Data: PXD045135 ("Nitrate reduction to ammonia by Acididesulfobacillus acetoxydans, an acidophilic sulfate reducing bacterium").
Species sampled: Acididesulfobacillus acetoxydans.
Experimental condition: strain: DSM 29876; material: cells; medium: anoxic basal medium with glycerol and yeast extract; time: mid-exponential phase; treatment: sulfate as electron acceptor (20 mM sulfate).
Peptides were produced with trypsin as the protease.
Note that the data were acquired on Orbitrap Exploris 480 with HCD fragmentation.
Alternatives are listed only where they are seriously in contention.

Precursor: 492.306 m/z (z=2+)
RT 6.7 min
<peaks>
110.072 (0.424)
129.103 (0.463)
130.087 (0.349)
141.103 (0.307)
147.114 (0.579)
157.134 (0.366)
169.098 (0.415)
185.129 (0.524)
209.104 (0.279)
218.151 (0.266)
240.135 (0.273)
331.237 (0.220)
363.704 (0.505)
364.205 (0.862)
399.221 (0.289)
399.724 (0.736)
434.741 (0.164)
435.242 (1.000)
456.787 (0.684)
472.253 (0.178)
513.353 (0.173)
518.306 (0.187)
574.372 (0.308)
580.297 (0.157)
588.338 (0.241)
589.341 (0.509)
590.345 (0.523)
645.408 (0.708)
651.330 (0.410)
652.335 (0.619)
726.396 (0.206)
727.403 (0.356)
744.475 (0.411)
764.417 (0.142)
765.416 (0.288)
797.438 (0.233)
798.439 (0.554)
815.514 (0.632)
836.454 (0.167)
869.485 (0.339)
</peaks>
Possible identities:
#1 APAVATGIKR, probability 99%
Share of listed intensity explained: 23%
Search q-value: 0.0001
Source protein: Ketoisovalerate oxidoreductase subunit VorA (DEACI_2535, A0A8S0XY86)
Protein positions: 72-81
Labelled peaks: y6 645.408 | y9 2+ 456.787 | y8 815.514 | b2 169.098 | y7 744.475 | y5 574.372 | a2 141.103 | b3 240.135